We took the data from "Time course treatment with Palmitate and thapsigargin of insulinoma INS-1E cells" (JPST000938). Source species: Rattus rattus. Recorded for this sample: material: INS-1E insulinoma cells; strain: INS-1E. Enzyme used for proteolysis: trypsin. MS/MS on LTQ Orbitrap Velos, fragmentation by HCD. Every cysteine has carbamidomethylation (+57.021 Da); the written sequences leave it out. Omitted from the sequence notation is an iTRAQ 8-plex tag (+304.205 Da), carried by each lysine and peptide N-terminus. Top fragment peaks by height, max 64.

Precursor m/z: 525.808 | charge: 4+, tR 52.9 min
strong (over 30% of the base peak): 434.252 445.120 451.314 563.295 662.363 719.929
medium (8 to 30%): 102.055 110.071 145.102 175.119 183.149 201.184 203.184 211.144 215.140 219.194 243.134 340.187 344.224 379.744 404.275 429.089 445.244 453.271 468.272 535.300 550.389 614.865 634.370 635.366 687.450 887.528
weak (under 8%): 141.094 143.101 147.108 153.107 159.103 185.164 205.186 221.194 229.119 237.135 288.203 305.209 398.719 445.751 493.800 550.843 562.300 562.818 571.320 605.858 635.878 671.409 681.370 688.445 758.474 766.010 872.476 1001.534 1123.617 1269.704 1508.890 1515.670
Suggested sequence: EEVPLELVEAHVK (prob. 99%)
Calculated monoisotopic mass: 2099.2088 Da; Intensity explained: 68%; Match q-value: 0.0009; Observed mass: 2099.203 Da
Labelled peaks:
102.06,imm E
110.07,imm H
183.15,PL-CO internal
211.14,PL internal
215.14,LE-CO internal
229.12,EV internal
237.14,HV internal
243.13,LE internal
305.21,intact tag
340.19,PLE internal
344.22,y3²⁺
379.74,y4²⁺
434.25,b1
451.31,y1
453.27,PLEL internal
493.80,y6²⁺
535.30,a2
550.39,y2
563.30,b2
605.86,y8-H2O²⁺
614.87,y8²⁺
634.37,a3
662.36,b3
671.41,y9²⁺
681.37,PLELVE internal
687.45,y3
688.45,y3 13C
719.93,y10²⁺
758.47,y4
872.48,b5
887.53,y5
1001.53,b6